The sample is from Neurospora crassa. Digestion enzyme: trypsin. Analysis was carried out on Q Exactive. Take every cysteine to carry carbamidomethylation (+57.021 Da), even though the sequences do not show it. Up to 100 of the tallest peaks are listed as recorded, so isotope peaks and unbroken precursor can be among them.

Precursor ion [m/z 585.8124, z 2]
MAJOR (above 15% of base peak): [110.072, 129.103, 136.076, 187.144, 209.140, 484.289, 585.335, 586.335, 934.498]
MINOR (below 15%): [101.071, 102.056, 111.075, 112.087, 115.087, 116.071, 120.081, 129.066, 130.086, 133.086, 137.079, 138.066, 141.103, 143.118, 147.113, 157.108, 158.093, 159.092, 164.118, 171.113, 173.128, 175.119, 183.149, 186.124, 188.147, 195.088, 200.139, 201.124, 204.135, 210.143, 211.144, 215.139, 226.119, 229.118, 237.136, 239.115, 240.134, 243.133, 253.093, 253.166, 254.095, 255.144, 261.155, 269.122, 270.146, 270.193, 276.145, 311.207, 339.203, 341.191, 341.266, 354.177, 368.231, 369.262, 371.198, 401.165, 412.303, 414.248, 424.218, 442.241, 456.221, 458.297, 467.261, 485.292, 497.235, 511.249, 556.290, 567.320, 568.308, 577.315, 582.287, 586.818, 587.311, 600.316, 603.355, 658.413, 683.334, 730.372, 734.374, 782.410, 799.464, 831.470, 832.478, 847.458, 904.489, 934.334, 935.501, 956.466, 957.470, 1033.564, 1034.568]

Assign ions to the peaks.
y1 +R 175.119; y7 734.374; y8 +L 847.458; y9 +S 934.498; y10 +V 1033.564; b2 +HV 237.136; y1-18 157.108; y1-17 158.093; y2-18 270.193; b6-18 577.315; a2 209.140; immonium H 110.072; immonium R-17 112.087; immonium H+i 111.075; a2+i 210.143; y9+i 935.501; y10+i 1034.568

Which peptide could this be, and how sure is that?
HVSLSASNSLR
Est. probability: 0.99

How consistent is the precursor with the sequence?
m/z (calc) = 585.8149; error = -4.3 ppm.

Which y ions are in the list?
y1, y7, y8, y9 and y10.

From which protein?
Triacylglycerol lipase (NCU02148, Q7SER8), residues 464 to 474.

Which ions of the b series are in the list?
b2.